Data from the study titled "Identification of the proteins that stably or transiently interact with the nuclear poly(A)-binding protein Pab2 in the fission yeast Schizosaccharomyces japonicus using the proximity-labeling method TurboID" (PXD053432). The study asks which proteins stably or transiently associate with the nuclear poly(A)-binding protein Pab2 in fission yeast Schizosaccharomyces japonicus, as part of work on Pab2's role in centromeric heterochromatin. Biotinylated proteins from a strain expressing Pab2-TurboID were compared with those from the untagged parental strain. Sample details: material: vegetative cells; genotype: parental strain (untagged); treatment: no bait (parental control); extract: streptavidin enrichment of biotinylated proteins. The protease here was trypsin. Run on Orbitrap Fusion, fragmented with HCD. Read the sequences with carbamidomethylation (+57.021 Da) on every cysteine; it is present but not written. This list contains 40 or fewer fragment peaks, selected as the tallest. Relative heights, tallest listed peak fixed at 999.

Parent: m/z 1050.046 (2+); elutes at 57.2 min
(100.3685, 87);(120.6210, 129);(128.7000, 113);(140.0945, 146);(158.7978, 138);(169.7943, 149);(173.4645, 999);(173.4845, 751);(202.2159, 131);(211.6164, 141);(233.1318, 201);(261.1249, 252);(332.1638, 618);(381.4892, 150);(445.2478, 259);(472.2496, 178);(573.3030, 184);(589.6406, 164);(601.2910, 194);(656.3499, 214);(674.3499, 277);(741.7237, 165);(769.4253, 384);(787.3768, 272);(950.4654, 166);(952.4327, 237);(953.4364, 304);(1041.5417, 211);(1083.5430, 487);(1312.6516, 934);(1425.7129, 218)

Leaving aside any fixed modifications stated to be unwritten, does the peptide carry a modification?
Yes, specifically oxidation on M1.

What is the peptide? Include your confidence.
M[+15.9949]IALGATLPSVELWENKPN, 0.99

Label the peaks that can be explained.
233.1318 [a2] | 261.1249 [b2] | 332.1638 [b3] | 445.2478 [b4] | 472.2496 [y4] | 573.3030 [b6] | 601.2910 [y5] | 656.3499 [b7-18] | 674.3499 [b7] | 769.4253 [b8-18] | 787.3768 [y6] | 1041.5417 [parent-17^2] | 1312.6516 [y11] | 1425.7129 [y12]

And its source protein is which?
Thioredoxin peroxidase (pmp20, B6K3I1), residues 1 to 19.

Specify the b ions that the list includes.
b2, b3, b4, b6 and b7.

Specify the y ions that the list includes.
y4, y5, y6, y11 and y12.